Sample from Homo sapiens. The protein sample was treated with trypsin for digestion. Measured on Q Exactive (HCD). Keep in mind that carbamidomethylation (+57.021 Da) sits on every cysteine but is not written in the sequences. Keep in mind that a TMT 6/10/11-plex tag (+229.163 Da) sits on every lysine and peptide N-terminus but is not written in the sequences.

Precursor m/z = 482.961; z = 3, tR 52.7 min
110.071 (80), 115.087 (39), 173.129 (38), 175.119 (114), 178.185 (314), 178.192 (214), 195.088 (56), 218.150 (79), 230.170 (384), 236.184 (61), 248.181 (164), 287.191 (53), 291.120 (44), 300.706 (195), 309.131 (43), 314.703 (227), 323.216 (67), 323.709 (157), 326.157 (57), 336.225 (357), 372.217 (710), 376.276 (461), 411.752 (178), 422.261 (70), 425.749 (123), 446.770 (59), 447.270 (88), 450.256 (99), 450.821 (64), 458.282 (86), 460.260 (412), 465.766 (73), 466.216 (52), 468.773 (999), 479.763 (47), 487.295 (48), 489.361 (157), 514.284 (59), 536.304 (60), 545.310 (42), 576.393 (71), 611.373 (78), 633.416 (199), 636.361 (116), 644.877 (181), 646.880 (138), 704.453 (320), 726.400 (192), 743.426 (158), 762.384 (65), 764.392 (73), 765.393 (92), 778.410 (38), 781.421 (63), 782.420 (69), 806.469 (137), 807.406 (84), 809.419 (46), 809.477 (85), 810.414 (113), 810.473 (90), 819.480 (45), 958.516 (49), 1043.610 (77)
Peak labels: y1 +K at 376.276, y2 +L at 489.361, y3 +S at 576.393, y4 +G at 633.416, y5 +A at 704.453, y6 +N(+0.98) at 819.480, b3++ +RLE at 314.703, b4 +N(+0.98) at 743.426, b4++ at 372.217, b7 +AGS at 958.516, b7++ at 479.763, b8++ +L at 536.304, b3-NH3 at 611.373, b4-NH3 at 726.400, intact tag at 230.170
Candidate: RLEN(+0.98)AGSLK (confidence 99%)
PTMs: deamidation on N4 | Elemental formula: C57[13C]8H113N15[15N]2O19 | Calculated monoisotopic mass: 1445.8608 Da | Cleavages seen: 6 of 8 | Protein: Myosin light chain kinase, smooth muscle (MYLK, Q15746) | Taxon: Homo sapiens | Neutral mass: 1445.861 Da | Order not shown by the fragments: R1-E3